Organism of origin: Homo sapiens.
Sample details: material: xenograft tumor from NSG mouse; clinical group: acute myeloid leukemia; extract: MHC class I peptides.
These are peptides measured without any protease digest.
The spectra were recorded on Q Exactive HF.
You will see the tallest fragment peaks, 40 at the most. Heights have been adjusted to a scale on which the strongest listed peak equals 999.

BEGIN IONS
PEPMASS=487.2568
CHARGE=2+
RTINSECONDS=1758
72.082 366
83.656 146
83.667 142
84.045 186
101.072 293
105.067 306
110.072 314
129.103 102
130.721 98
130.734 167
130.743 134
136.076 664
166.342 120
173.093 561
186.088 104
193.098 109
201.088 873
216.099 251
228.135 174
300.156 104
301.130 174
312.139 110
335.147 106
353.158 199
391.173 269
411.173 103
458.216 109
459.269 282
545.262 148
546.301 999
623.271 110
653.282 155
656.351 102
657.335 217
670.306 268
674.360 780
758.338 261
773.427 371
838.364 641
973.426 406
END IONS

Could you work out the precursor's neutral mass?
The m/z less the proton mass (1.00728), all multiplied by 2, is 972.499 Da.

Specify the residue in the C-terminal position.
That is leucine or isoleucine (L/I).

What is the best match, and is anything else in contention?
AEVQSNRGL
Conf.: 0.99

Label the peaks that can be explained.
{"72.082": "V immonium", "84.045": "E-H2O immonium", "101.072": "Q immonium", "173.093": "a2", "201.088": "b2", "216.099": "int. QS", "228.135": "int. VQ", "300.156": "b3", "459.269": "y4", "546.301": "y5", "656.351": "y6-H2O", "657.335": "y6-NH3", "674.360": "y6", "773.427": "y7"}

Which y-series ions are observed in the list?
y4, y5, y6 and y7.